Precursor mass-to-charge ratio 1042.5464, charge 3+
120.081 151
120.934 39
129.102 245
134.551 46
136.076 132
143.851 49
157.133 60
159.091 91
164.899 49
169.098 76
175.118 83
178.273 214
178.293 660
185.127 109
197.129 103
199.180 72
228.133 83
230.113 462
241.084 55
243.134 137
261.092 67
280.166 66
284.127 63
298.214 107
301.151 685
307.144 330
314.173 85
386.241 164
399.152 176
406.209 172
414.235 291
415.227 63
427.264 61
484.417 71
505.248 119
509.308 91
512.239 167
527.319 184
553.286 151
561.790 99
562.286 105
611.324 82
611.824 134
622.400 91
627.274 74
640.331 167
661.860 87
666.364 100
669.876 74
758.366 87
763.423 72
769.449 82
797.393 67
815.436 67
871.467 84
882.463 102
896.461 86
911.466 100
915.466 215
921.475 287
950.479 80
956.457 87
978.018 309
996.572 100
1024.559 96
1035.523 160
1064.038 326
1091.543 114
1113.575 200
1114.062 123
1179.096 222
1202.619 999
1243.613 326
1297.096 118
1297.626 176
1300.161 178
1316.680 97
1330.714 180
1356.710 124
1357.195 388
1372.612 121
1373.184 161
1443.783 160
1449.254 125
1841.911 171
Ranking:
- TQAILLEMVGDLPDADIKPPENVLFVC[Carbamidomethyl]K (confident)
Monoisotopic mass: 3124.6188 Da | Precursor mass error: -0.5 ppm | Share of listed intensity explained: 58% | Bonds covered: 19 of 27 | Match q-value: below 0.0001 | Source protein: Peptidyl-prolyl cis-trans isomerase-like 4 (Ppil4, Q9CXG3) | Observed mass: 3124.617 Da | Order taken from the database: T1-Q2, P13-D14, A15-D16, P19-V23, C27-K28
Peaks accounted for: 307.144 = y2; 406.209 = y3; 553.286 = y4; 666.364 = y5; 1202.619 = y10; 1330.714 = y11; 1443.783 = y12; 815.436 = y14^2; 921.475 = y16^2; 978.018 = y17^2; 1035.523 = y18^2; 1064.038 = y19^2; 1113.575 = y20^2; 1179.096 = y21^2; 1243.613 = y22^2; 1300.161 = y23^2; 1356.710 = y24^2; 230.113 = b2; 301.151 = b3; 414.235 = b4; 527.319 = b5; 769.449 = b7; 129.102 = y1-H2O; 284.127 = b3-NH3; 509.308 = b5-H2O; 622.400 = b6-H2O; 882.463 = b8-H2O; 386.241 = a4; 157.133 = internal-AI-CO; 185.127 = internal-AI; 243.134 = internal-LE; 261.092 = internal-EM; 298.214 = internal-AIL; 399.152 = internal-PDAD; 640.331 = internal-PDADIK; 120.081 = imm(F)

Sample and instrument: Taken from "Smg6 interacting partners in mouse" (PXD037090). Biological source: Mus musculus. Experimental condition: material: chromatoid body from testis; genotype: control (Smg6 floxed, Ngn3-Cre negative); extract: DDX4 immunoprecipitation (chromatoid body isolation). Proteins were cut into peptides with trypsin. The fragmentation method was HCD, and the measurements were made on LTQ Orbitrap Elite.